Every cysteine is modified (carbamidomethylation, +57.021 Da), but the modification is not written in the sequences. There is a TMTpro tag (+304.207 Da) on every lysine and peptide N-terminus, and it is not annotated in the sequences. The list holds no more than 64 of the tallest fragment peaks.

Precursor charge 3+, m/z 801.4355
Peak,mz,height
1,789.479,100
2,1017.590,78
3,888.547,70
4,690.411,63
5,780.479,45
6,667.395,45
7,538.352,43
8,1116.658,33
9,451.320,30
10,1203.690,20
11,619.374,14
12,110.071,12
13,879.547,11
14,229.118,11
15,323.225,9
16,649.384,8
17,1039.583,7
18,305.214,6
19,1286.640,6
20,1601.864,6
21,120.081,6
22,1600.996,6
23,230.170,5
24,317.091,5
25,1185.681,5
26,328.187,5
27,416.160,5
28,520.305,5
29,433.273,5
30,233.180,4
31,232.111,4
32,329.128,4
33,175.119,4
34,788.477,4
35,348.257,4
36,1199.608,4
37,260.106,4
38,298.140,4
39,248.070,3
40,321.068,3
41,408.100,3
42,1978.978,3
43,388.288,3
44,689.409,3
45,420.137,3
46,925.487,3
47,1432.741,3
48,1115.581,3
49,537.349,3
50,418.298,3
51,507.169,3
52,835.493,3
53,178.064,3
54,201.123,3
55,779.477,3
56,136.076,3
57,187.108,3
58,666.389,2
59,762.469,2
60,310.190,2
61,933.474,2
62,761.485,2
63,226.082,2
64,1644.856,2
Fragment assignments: {"y1": 451.32, "y2": 538.35, "y3": 667.40, "y4": 780.48, "y5": 879.55, "y6": 1039.58, "y7": 1199.61, "y8": 1286.64, "b1": 433.27, "b2": 520.31, "b3": 619.37, "b4": 690.41, "b5": 789.48, "b6": 888.55, "b7": 1017.59, "b8": 1116.66, "b9": 1203.69, "y3-H2O": 649.38, "y4-H2O": 762.47, "b9-H2O": 1185.68, "a5": 761.49, "SV internal": 187.11, "VE-CO internal": 201.12, "VE internal": 229.12, "CV-CO internal": 232.11, "SC internal": 248.07, "CV internal": 260.11, "CC internal": 321.07, "VVE internal": 328.19, "SCC internal": 408.10, "CCV internal": 420.14, "VSCC internal": 507.17, "tag ion": 305.21}
Potential peptides: {"QSVAVVEVSCCVIESK": "99%"}
Modified residues: only the fixed ones
Monoisotopic mass: 2401.2842 Da
Mass error: +0.2 ppm
Intensity explained: 84%
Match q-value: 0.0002
Organism: Rattus norvegicus
Measured neutral mass: 2401.285 Da
Order taken from the database: none

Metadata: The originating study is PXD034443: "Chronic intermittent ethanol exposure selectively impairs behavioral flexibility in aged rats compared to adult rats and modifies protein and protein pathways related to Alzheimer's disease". In terms of species, the sample is from Rattus norvegicus. Conditions of this sample: material: hippocampus; time: aged (70 weeks old at start); tmt mix: ethanol gavage and water gavage rats; fraction: 24. Cleaved with trypsin. Spectra from Q Exactive HF.